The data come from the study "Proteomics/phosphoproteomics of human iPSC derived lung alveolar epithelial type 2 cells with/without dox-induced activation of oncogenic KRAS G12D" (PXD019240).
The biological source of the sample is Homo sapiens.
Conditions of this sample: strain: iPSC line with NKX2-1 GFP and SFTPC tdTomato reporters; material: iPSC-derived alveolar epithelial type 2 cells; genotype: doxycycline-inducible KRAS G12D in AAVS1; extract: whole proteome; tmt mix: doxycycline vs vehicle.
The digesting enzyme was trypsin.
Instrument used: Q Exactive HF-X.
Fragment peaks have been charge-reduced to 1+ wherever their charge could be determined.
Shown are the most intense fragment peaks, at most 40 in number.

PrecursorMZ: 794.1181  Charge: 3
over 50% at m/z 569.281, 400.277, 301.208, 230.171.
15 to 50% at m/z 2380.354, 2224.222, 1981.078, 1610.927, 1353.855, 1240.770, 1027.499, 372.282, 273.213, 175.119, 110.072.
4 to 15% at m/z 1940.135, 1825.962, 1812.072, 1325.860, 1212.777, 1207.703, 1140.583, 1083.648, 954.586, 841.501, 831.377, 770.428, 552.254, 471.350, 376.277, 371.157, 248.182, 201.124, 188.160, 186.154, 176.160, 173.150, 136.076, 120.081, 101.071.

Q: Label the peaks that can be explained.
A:
- imm. H, 110.072
- imm. F, 120.081
- y1, 175.119
- tag ion, 230.171
- a1, 273.213
- b1, 301.208
- internal PGTD, 371.157
- a2, 372.282
- b2, 400.277
- internal LK[TMT6plex], 471.350
- y5-NH3, 552.254
- y5, 569.281
- b6, 770.428
- y7, 831.377
- internal PGTDLK[TMT6plex], 841.501
- y9, 1027.499
- y10, 1140.583
- a8, 1212.777
- b8, 1240.770
- a9, 1325.860
- b9, 1353.855
- y12, 1610.927
- b13, 1812.072
- b15, 1940.135
- y16, 1981.078
- prec, 2380.354

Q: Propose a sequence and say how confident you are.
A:
1. [TMT6plex]-AVPGTDLK[TMT6plex]IPVFDAGHER [near certain, 99%]

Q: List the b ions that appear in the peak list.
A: b1, b2, b6, b8, b9, b13 and b15.

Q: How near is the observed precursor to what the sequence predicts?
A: The expected m/z is 794.1178, making the error +0.4 ppm.

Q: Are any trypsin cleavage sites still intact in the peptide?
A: The peptide has 1, after K8.

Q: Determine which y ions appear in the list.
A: y1, y5, y7, y9, y10, y12 and y16.